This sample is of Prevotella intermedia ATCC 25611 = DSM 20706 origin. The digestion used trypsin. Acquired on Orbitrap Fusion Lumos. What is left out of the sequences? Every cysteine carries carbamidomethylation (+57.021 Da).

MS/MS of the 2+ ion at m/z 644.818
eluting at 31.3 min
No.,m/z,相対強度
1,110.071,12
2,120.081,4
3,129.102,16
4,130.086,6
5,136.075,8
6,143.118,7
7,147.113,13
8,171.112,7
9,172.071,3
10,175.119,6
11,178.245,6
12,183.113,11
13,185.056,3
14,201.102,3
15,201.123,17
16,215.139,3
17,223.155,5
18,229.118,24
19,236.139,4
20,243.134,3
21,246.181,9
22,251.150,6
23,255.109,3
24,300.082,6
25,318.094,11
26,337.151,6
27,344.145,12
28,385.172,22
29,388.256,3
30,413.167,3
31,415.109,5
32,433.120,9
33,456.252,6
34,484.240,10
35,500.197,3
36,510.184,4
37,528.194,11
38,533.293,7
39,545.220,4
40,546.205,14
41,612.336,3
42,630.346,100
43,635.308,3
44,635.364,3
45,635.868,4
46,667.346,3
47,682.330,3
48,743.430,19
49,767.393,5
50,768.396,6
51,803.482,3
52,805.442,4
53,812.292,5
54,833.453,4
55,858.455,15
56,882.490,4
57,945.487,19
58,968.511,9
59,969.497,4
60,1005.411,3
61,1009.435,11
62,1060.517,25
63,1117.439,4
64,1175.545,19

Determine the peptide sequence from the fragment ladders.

The uncharged mass of the precursor at m/z 644.818 (2+) is 1287.621 Da.

The y series is read from the C-terminus and starts from water plus a proton (19.018):
y1 147.113: +128.095 = K
y2 246.181: +99.068 = V
y 533.293: +287.112 = a gap (could be T + W, in either order)
y 630.346: +97.053 = P
y 743.430: +113.084 = L/I
y 858.455: +115.025 = D
y 945.487: +87.032 = S
y 1060.517: +115.030 = maybe D
y 1175.545: +115.028 = D
Going from the last y ion to the whole peptide (MH+): 113.08 = L/I

The b series goes from the N-terminus, and its starting value is a proton (1.007):
b2 229.118: +228.111 = a gap (could be D + L/I, or E + V, or M + P, in either order)
b3 344.145: +115.027 = maybe D
b5 546.205: +202.060 = a gap (could be A + M, or D + S, in either order)

From these steps alone: LD(115.027 Da)SDLP(287.112 Da)VK. L is written for L/I.

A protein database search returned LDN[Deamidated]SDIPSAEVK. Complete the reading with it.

The gap of 115.027 is N[Deamidated], calculated 115.027.
The gap of 287.112 is SAE, calculated 287.112.
Calculated mass 1287.619 Da; observed 1287.621 Da.

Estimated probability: 0.99
Marked peaks:
y1-H2O: 129.10
y1-NH3: 130.09
y1: 147.11
a2: 201.12
b2: 229.12
y2: 246.18
internal-DN[Deamidated]S-H2O: 300.08
internal-DN[Deamidated]S: 318.09
b3: 344.15
internal-PSAE: 385.17
b4-H2O: 413.17
internal-DN[Deamidated]SD: 433.12
internal-PSAEV: 484.24
b5-H2O: 528.19
y5: 533.29
b5: 546.21
y6-H2O: 612.34
y6: 630.35
y7: 743.43
y8: 858.46
y9: 945.49
y10: 1060.52
y11: 1175.55